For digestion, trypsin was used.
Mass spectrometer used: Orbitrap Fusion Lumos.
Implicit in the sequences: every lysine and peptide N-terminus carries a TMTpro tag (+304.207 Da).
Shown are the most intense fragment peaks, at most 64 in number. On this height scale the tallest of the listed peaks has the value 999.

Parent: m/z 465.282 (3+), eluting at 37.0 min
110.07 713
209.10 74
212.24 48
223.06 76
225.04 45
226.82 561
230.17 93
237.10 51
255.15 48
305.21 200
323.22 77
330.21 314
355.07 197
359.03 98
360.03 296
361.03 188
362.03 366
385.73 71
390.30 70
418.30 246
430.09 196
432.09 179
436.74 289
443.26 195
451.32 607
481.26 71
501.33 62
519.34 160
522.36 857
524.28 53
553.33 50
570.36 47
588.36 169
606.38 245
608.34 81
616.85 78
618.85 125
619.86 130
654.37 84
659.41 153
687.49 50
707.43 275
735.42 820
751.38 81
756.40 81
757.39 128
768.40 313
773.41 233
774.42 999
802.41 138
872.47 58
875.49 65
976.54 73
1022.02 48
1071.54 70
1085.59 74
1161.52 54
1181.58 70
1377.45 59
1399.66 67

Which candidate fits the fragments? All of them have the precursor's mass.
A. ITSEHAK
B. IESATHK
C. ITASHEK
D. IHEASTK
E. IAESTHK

(A)

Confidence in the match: 0.99
Peak labels: 522.36 y2, 735.42 b4, 110.07 imm H, 451.32 y1, 330.21 y3++, 436.74 b5++, 707.43 a4, 418.30 b1, 606.38 b3, 305.21 cleaved tag, 588.36 b3-H2O, 519.34 b2, 659.41 y3, 209.10 internal HA, 976.54 y6, 385.73 y4-H2O++, 390.30 a1, 875.49 y5, 501.33 b2-H2O, 872.47 b5